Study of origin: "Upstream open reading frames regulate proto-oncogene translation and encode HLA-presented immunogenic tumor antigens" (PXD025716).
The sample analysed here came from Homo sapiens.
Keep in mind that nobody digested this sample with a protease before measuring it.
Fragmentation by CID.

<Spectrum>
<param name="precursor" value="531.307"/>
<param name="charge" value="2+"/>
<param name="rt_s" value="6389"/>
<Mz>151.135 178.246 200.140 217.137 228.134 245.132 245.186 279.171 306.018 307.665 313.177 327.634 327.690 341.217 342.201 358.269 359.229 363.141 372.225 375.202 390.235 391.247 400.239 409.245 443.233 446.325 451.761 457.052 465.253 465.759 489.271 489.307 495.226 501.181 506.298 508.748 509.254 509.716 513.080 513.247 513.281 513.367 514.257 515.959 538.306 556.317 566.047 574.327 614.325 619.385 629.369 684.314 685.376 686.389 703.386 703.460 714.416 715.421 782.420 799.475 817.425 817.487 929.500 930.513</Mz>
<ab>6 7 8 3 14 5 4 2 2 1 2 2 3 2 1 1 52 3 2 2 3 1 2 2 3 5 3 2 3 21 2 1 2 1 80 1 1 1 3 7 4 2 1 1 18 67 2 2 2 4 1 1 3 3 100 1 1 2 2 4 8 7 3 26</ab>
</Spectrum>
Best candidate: IMPTIFNLI
Estimated confidence: confident
Mods: none; Molecular formula: C51H84N10O12S; Intensity explained: 78%; Cleavages seen: 6 of 8; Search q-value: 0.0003; Protein: CLIP-associating protein 1 (CLASP1, Q7Z460); Residues: 410-418; Residues the ladder does not order: I1-M2, P3-T4
Annotated peaks: 200.140 (int NL-28), 217.137 (a2), 228.134 (int NL), 245.132 (b2), 245.186 (y2), 341.217 (y3-18), 342.201 (y3-17), 359.229 (y3), 375.202 (int IFN), 443.233 (b4), 489.271 (y4-17), 506.298 (y4), 538.306 (b5-18), 556.317 (b5), 619.385 (y5), 685.376 (b6-18), 686.389 (int PTIFNL), 703.386 (b6), 799.475 (y7-18), 817.425 (b7), 817.487 (y7), 930.513 (b8)